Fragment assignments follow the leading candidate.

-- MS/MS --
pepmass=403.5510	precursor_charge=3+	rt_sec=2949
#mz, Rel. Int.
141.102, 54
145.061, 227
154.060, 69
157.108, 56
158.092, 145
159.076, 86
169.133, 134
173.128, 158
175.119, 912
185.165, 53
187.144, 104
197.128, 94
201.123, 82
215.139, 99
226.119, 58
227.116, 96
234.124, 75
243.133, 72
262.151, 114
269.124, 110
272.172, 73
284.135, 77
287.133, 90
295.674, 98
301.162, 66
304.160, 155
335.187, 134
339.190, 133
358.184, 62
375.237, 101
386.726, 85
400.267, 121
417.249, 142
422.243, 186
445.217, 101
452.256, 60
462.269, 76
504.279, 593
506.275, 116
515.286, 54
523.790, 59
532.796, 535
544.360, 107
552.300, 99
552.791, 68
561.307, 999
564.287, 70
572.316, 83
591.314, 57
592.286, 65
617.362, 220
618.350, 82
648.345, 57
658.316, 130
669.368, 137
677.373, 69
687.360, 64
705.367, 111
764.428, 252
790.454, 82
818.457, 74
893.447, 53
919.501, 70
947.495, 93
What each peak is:
m/z 145.061: b2
m/z 157.108: y1-H2O
m/z 158.092: y1-NH3
m/z 173.128: internal LS-CO
m/z 175.119: y1
m/z 201.123: internal LS
m/z 215.139: internal IE-CO
m/z 243.133: internal IE
m/z 287.133: y2-NH3
m/z 301.162: internal GSR
m/z 304.160: y2
m/z 358.184: internal GGSR
m/z 417.249: y3
m/z 445.217: b5
m/z 452.256: y7-NH3²⁺
m/z 504.279: y4
m/z 523.790: y9-H2O²⁺
m/z 532.796: y9²⁺
m/z 552.300: y10-H2O²⁺
m/z 552.791: y10-NH3²⁺
m/z 561.307: y10²⁺
m/z 564.287: a6
m/z 592.286: b6
m/z 617.362: y5
m/z 677.373: a7
m/z 687.360: b7-H2O
m/z 705.367: b7
m/z 764.428: y6
Plausible peptides:
#1 SGGSRFLSIER [99%]
PTMs: none
Chemical formula: C51H85N17O17
Calculated monoisotopic mass: 1207.6309 Da
Mass error: +0.2 ppm
Matched intensity: 63%
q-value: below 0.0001
Protein match: C4a anaphylatoxin (LOC100059239, A0A9L0R7H5)
Location: 466-476
Order not shown by the fragments: G3-R5

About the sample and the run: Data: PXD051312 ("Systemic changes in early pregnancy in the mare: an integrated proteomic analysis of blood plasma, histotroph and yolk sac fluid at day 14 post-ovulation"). Sample source (organism): Equus caballus. Proteins were digested with trypsin. Fragmented using HCD.